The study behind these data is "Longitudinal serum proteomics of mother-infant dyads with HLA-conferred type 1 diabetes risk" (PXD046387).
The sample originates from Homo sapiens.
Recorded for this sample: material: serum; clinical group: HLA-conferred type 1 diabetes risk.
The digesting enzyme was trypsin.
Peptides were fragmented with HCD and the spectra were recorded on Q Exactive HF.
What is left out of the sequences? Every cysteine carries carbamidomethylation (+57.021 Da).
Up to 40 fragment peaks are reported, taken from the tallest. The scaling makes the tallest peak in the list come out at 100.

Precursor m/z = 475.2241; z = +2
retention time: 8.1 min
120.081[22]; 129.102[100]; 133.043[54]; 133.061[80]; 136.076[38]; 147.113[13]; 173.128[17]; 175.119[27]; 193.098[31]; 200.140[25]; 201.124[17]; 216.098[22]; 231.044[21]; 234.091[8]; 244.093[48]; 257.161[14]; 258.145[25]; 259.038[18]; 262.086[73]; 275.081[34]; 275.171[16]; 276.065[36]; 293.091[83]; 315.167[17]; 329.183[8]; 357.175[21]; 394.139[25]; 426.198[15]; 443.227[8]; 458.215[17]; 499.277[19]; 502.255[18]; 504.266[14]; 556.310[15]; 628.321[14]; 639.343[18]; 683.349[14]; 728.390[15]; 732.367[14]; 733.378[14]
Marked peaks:
133.061 y1 +N
293.091 y2 +C
394.139 y3 +T
200.140 b2 +AK
315.167 b3 +D
443.227 b4 +Q
556.310 b5 +L
329.183 b6(2+) +T
275.081 y2-H2O
276.065 y2-NH3
426.198 b4-NH3
639.343 b6-H2O
357.175 int DQL
133.043 imm(C(cam))
Proposed sequence: AKDQLTCN
ID confidence: 99%
Mods: only the fixed ones
Monoisotopic mass: 948.4335 Da
Error: +0.2 ppm
Taxon: Homo sapiens
Measured neutral mass: 948.434 Da
Cleavage: one end was not made by the enzyme
Residues whose order the peaks leave open: A1-K2